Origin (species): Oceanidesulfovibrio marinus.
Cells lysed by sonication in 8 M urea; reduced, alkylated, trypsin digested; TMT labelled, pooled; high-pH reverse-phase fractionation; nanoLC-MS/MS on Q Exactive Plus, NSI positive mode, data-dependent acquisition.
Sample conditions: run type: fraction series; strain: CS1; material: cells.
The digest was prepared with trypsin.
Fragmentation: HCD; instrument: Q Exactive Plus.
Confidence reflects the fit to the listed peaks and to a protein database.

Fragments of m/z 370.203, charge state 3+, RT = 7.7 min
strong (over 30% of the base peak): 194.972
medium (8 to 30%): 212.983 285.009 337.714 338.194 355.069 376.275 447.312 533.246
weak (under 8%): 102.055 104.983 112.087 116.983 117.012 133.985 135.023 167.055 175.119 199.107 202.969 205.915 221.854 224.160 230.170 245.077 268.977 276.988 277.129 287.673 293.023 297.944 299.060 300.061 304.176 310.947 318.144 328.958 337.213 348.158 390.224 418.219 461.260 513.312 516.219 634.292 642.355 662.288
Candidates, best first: {"RFNDEAK(tmt)": "confident"}
Molecular formula: C45[13C]4H78N13[15N]O15; Bonds covered: 5 of 6; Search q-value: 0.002; Neutral mass: 1107.587 Da; Order not fixed by the main ion series: R1-F2
Assignments: 102.055 imm. E; 112.087 imm. R-NH3; 224.160 y(2)^2; 230.170 cleaved tag; 304.176 b(2); 376.275 y(1); 390.224 a(3); 418.219 b(3); 447.312 y(2); 516.219 b(4)-NH3; 533.246 b(4); 634.292 a(5); 662.288 b(5)